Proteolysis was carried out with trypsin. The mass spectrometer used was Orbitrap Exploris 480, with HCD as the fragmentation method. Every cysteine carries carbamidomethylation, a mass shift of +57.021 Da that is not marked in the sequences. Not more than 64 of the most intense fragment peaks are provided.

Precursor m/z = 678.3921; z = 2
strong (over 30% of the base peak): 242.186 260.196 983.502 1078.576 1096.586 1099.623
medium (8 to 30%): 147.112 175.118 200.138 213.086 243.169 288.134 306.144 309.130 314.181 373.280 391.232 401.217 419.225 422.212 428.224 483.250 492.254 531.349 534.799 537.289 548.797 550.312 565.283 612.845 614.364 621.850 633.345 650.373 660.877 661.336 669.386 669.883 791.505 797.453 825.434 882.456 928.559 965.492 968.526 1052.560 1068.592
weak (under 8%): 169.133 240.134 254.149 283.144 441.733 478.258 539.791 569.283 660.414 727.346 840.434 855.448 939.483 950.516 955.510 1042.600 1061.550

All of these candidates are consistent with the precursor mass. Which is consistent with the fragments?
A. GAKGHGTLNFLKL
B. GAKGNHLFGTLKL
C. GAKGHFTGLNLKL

B, i.e. GAKGNHLFGTLKL. Matched b and y fragment ions: 12 for A, 21 for B and 12 for C.

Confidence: firm, 99%
Ion assignments: int. AK = 200.138; b3-NH3 = 240.134; y2-H2O = 242.186; y2-NH3 = 243.169; y2 = 260.196; b6 2+ = 283.144; int. FGT-H2O = 288.134; int. FGT = 306.144; int. GNH = 309.130; b4 = 314.181; y3 = 373.280; int. LFGT = 419.225; int. GNHL = 422.212; b5 = 428.224; b9 2+ = 441.733; b10-H2O 2+ = 483.250; b10 2+ = 492.254; y5 = 531.349; a6 = 537.289; b11-H2O 2+ = 539.791; b11 2+ = 548.797; y10 2+ = 550.312; b6 = 565.283; b12 2+ = 612.845; y11 2+ = 614.364; b7-NH3 = 661.336; precursor-H2O 2+ = 669.386; precursor-NH3 2+ = 669.883; y7 = 791.505; b8 = 825.434; b9 = 882.456; y8 = 928.559; a10 = 955.510; b10-H2O = 965.492; b10 = 983.502; y9 = 1042.600; a11 = 1068.592; b11-H2O = 1078.576; b11 = 1096.586; y10 = 1099.623